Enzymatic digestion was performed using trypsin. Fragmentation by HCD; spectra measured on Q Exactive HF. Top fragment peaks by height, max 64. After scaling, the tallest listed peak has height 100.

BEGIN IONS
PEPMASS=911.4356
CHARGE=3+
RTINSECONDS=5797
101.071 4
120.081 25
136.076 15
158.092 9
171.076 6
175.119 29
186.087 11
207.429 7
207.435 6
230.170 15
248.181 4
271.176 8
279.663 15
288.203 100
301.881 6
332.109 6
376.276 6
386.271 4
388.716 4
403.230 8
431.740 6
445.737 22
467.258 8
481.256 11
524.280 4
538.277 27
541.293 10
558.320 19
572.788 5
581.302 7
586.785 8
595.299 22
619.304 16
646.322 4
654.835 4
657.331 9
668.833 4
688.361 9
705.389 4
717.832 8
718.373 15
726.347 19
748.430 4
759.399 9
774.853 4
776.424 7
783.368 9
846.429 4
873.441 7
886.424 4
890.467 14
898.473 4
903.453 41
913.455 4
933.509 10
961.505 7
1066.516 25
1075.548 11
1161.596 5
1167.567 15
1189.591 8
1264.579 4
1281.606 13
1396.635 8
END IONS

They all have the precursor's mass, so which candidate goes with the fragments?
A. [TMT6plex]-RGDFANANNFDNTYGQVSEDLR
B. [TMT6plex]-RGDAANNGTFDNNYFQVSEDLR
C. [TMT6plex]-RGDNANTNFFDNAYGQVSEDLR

Answer: A
The counts of b and y ions that match are 28 for A, 9 for B and 11 for C.

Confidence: 99%
Identified fragments: 101.071 is imm(Q), 120.081 is imm(F), 136.076 is imm(Y), 158.092 is y1-NH3, 175.119 is y1, 186.087 is internal-AN, 230.170 is cleaved tag, 271.176 is y2-NH3, 279.663 is b3++, 288.203 is y2, 332.109 is internal-SED, 386.271 is b1, 388.716 is b5++, 403.230 is y3, 445.737 is b6++, 481.256 is b7++, 538.277 is b8++, 541.293 is b3-NH3, 558.320 is b3, 586.785 is b9-NH3++, 595.299 is b9++, 619.304 is y5, 668.833 is b10++, 688.361 is b4-NH3, 705.389 is b4, 717.832 is b11-NH3++, 718.373 is y6, 726.347 is b11++, 748.430 is a5, 759.399 is b5-NH3, 774.853 is b12-NH3++, 776.424 is b5, 783.368 is b12++, 846.429 is y7, 873.441 is b6-NH3, 886.424 is y8-NH3, 890.467 is b6, 903.453 is y8, 933.509 is a7, 961.505 is b7, 1066.516 is y9, 1075.548 is b8, 1161.596 is a9, 1167.567 is y10, 1189.591 is b9, 1264.579 is y11-NH3, 1281.606 is y11, 1396.635 is y12